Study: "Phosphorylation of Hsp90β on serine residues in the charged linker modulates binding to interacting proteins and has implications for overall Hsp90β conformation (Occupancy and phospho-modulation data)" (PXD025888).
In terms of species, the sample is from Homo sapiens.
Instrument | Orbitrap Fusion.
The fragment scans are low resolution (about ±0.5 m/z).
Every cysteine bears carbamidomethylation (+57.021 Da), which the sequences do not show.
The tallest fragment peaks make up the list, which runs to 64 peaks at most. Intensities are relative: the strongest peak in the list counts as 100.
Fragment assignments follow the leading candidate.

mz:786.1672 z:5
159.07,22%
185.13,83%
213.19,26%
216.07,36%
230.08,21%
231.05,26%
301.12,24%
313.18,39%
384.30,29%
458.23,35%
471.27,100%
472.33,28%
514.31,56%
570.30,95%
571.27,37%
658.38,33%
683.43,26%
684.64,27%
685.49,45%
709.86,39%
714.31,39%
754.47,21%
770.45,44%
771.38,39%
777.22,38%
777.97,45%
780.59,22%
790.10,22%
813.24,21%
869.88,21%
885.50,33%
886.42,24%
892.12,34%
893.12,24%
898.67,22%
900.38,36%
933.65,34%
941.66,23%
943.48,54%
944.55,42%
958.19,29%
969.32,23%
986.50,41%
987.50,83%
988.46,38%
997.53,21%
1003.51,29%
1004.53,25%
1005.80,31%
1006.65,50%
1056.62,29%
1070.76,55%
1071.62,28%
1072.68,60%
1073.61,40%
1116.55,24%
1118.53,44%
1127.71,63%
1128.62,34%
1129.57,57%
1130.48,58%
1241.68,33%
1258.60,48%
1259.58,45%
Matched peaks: 185.13 y1, 313.18 y2, 384.30 y3, 471.27 y4, 570.30 y5, 683.43 y6, 770.45 y7, 885.50 y8, 986.50 y9, 159.07 b2, 216.07 b3, 754.47 b8, 813.24 b16++, 869.88 b18++, 898.67 b19++, 1005.80 b21++, 1070.76 b22++, 714.31 b22+++, 1127.71 b23++, 790.10 b24+++, 1241.68 b25++, 301.12 a4, 472.33 y4 M+1, 571.27 y5 M+1, 886.42 y8 M+1
Top hit: TGGIGDSR[+10.0083]PPSFHPHAGGGSQENLDNDTETDSLVSAQR[+10.0083] (very high)
Theoretical neutral mass: 3925.7966 Da
Mass error: +0.8 ppm
Explained intensity: 40%
Taxon: Homo sapiens
Neutral mass: 3925.800 Da